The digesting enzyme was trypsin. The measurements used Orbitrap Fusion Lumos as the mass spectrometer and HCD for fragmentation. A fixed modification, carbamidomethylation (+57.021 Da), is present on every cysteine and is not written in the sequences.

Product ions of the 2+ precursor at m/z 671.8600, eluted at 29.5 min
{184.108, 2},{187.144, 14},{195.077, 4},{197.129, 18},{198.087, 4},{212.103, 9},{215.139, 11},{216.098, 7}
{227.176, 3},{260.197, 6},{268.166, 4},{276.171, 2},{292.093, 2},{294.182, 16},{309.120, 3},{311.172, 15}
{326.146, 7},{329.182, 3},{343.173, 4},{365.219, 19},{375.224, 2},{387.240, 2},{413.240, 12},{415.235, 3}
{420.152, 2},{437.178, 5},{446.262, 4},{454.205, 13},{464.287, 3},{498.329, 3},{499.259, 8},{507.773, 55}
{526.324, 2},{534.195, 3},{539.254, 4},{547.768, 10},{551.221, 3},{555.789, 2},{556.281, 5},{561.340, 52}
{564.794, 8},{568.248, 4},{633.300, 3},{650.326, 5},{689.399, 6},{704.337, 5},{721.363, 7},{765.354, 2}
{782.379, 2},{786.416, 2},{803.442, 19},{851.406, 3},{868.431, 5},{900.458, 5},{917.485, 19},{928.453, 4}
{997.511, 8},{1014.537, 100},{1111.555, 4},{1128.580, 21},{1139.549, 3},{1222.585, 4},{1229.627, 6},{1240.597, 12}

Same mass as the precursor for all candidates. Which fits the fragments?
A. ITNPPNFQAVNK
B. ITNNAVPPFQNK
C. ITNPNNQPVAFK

C: ITNPNNQPVAFK. b and y ions matched: 8 for A, 8 for B and 15 for C.

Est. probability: 99%
Fragment assignments:
1014.537	y9
507.773	y9^2
561.340	y5
1128.580	y10
803.442	y7
365.219	y3
917.485	y8
197.129	b2-H2O
294.182	y2
311.172	b3-H2O
187.144	a2
454.205	int PNNQ
215.139	b2
212.103	int NP
997.511	y9-NH3
499.259	y9-NH3^2
564.794	y10^2
216.098	int TN
326.146	int NPN
1229.627	y11
689.399	y6
556.281	y10-NH3^2
650.326	int PNNQPV
900.458	y8-NH3
268.166	int PVA
198.087	int TN-H2O
1111.555	y10-NH3
415.235	int PVAF
329.182	b3
464.287	y4
184.108	int NP-CO
786.416	y7-NH3
765.354	b7-NH3
782.379	b7
276.171	y2-H2O